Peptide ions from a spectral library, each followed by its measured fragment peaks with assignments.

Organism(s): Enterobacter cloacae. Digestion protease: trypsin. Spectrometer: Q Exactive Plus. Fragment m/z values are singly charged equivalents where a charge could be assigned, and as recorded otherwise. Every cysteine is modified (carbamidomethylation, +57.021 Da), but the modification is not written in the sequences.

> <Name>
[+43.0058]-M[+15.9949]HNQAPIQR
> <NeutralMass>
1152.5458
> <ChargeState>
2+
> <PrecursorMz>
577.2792
#MZ  Abund  ion
355.070  100
1153.542  45
299.062  26
239.096  24
963.514  18  y8
285.010  18
826.453  15  y7
91.058  11
513.322  11
1072.532  10
167.056  10
110.072  10  immonium H
418.995  9
712.411  8  y6
584.352  8  y5
1089.560  8
221.085  8
1046.550  7
1136.525  7
373.082  7
415.037  6
175.120  6  y1
1055.506  5
1110.548  5
344.978  4
129.103  4
300.155  4
1091.548  3
149.045  3
281.051  3
278.153  3
946.483  2  y8-NH3
147.113  2
268.980  2
264.111  2  b2-CH4SO
316.095  2
286.152  2  y2-NH3
86.098  2  immonium L/I
496.290  2  y4-NH3
84.082  2
Confidence: high, 90%

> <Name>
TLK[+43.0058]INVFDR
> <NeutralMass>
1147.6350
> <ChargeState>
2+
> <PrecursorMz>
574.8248
#MZ  Abund  ion
763.412  100  y6
187.145  98  a2
650.327  79  y5
917.486  51  y7-NH3
891.507  49
86.097  41  immonium L/I
175.119  29  y1
84.082  28
934.512  27  y7
127.087  26
215.140  25  b2
129.103  25
437.215  20  y3
144.113  16
386.241  16  b3
536.285  15  y4
240.171  13
120.081  13  immonium F
369.215  9  b3-NH3
143.118  8
101.072  8
169.134  7
136.076  7
1220.646  7
553.325  7
215.104  7
633.299  6  y5-NH3
276.167  6
268.166  6
680.304  5
110.072  5
1351.688  5
104.054  5
324.191  5
159.092  5
187.110  4
290.147  4  y2
341.219  4
84.045  4
232.166  4
Confidence: high, 90%